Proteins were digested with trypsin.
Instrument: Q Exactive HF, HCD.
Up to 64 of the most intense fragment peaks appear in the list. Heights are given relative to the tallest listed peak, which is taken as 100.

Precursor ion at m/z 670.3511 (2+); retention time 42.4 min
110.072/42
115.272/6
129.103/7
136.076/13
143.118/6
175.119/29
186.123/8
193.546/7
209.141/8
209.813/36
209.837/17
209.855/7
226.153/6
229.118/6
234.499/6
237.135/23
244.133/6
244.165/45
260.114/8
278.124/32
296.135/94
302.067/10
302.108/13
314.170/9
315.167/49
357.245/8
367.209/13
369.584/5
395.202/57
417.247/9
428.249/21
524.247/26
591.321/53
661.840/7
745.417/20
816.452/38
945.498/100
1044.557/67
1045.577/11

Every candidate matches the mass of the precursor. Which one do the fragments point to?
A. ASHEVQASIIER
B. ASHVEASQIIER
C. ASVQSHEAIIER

Result: B, ASHVEASQIIER. Matched b and y ions: 7 for A, 10 for B and 3 for C.

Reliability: high, 99%
Annotated peaks: immonium H (110.072) | y1 (175.119) | int. HV-CO (209.141) | int. VE (229.118) | int. HV (237.135) | b3-H2O (278.124) | b3 (296.135) | a4 (367.209) | b4 (395.202) | y3 (417.247) | b5 (524.247) | y10++ (591.321) | parent-NH3++ (661.840) | y6 (745.417) | y7 (816.452) | y8 (945.498) | y9 (1044.557)